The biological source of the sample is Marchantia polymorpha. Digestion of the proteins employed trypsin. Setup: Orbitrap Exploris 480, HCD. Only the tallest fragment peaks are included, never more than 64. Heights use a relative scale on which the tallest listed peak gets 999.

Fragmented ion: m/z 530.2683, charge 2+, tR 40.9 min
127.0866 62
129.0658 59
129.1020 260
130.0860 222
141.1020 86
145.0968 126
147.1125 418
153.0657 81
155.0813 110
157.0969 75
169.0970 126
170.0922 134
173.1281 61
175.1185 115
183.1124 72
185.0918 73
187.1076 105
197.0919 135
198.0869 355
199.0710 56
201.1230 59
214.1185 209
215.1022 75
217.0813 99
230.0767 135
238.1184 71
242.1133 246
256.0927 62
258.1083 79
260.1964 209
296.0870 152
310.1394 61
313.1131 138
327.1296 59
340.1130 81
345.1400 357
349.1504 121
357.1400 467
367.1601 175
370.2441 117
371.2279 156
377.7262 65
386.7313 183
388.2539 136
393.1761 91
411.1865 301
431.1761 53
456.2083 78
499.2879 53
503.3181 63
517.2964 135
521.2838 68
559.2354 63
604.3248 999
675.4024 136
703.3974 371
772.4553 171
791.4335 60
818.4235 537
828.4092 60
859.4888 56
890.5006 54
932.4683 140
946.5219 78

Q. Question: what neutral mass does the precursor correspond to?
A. 1058.522 Da, which is the difference m/z − 1.00728 multiplied by 2.

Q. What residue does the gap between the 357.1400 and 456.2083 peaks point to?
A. A gap of 99.0683 fits valine (V), residue mass 99.0684.

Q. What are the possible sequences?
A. (+26)-TNDVSEQIK 85%

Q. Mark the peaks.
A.
ion	m/z
y1	147.1125
y2	260.1964
y3	388.2539
y4	517.2964
y5	604.3248
y6	703.3974
y7	818.4235
y8	932.4683
b2	242.1133
b3	357.1400
b4	456.2083
y1-H2O	129.1020
y1-NH3	130.0860
y3-H2O	370.2441
y3-NH3	371.2279
y4-H2O	499.2879
b3-NH3	340.1130
a2	214.1185
int(VS-H2O)	169.0970
int(VS)	187.1076
int(SE-H2O)	199.0710
int(DV)	215.1022
int(SE)	217.0813
int(ND)	230.0767
int(EQ)	258.1083
int(SEQ-H2O)	327.1296
int(SEQ)	345.1400
int(DVSE)	431.1761

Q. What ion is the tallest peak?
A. m/z 604.3248 is identified as y5, representing the last 5 residues (SEQIK), charge 1+.